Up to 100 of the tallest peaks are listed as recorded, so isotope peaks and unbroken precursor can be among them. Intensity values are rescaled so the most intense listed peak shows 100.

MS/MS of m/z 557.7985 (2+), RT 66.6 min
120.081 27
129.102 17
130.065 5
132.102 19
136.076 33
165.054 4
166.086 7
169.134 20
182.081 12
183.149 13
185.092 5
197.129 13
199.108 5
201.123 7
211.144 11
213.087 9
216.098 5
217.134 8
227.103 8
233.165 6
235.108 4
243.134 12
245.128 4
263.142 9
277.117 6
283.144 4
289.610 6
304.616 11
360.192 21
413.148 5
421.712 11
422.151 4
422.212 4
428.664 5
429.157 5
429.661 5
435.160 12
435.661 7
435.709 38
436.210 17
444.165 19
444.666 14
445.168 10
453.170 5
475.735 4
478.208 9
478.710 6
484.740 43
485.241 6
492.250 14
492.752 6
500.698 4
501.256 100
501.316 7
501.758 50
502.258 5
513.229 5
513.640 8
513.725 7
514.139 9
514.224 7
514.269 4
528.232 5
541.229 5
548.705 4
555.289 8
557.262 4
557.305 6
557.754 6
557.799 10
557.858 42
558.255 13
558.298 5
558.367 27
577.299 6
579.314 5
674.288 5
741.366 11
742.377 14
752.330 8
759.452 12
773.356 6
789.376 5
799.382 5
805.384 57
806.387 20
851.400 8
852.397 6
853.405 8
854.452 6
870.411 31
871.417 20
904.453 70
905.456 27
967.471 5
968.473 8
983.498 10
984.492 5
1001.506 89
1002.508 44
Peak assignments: 132.10 y1 +L | 805.38 y6 | 904.45 y7 +V | 1001.51 y8 +P | 501.26 y8++ | 211.14 b2 +IP | 854.45 b7 | 983.50 b8 +E | 492.25 b8++ | 243.13 y2-H2O | 183.15 a2 | 557.80 prec++ | 555.29 int PVSRD | 741.37 int PVSRDW | 492.75 b8++ iso1 | 501.76 y8++ iso1 | 502.26 y8++ iso2 | 558.30 prec++ iso1 | 806.39 y6 iso1 | 905.46 y7 iso1 | 1002.51 y8 iso1
Top hit: IPVSRDWEL
Confidence in the match: almost certain
Lower-ranked matches: none
Elemental formula: C51H79N13O15; Theoretical neutral mass: 1113.5819 Da; Mass error: +0.5 ppm; Backbone bonds with an ion: 5 of 8; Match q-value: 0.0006; Protein: Protein PRRC2A (PRRC2A, P48634); Protein positions: 1793-1801

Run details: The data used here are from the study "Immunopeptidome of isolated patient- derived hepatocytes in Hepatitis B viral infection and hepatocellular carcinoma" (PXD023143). The sample derives from Homo sapiens. The sample: extract: HLA-I bound peptides (immunoprecipitation). No protease was used to prepare these peptides. The fragmentation method was HCD, and the measurements were made on Orbitrap Fusion Lumos.